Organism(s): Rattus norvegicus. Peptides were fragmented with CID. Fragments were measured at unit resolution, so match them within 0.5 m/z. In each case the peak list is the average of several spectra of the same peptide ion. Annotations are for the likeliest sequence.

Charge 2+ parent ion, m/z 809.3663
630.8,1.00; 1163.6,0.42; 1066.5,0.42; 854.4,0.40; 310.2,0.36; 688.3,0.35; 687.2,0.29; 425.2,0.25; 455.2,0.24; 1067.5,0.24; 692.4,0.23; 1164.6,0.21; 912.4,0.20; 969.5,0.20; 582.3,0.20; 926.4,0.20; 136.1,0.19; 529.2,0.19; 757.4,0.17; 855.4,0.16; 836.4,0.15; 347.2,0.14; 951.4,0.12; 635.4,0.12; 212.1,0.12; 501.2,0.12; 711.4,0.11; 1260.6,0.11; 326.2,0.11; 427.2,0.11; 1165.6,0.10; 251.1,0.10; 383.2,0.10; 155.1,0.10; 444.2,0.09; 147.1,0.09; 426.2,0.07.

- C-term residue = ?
  It is lysine (K).

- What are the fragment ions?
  {"y1+": 147.1, "y2+": 310.2, "y3+": 425.2, "y5+": 635.4, "y6+": 692.4, "y7+": 855.4, "y8+": 912.4, "y9+": 969.5, "y10+": 1066.5, "y11+": 1163.6, "y11++": 582.3, "y12+": 1260.6, "y12++": 630.8, "b4+": 455.2, "b9+": 926.4, "y9-H2O+": 951.4, "b7-H2O+": 688.3, "a4+": 427.2, "Imm-Y": 136.1, "y3+ M+1": 426.2, "y10+ M+1": 1067.5, "y11+ M+1": 1164.6}

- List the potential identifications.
  Q[Gln->pyro-Glu]DMPPPGGYGPIDYK
Probability correct: 0.99

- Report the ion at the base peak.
  The ion at m/z 630.8 is y12++, corresponding to the last 12 residues (PPPGGYGPIDYK), charge 2+.

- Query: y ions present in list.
  y1, y2, y3, y5, y6, y7, y8, y9, y10, y11 and y12.

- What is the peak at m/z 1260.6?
  The identity of the m/z 1260.6 peak is y12+: the last 12 residues (PPPGGYGPIDYK), charge 1+.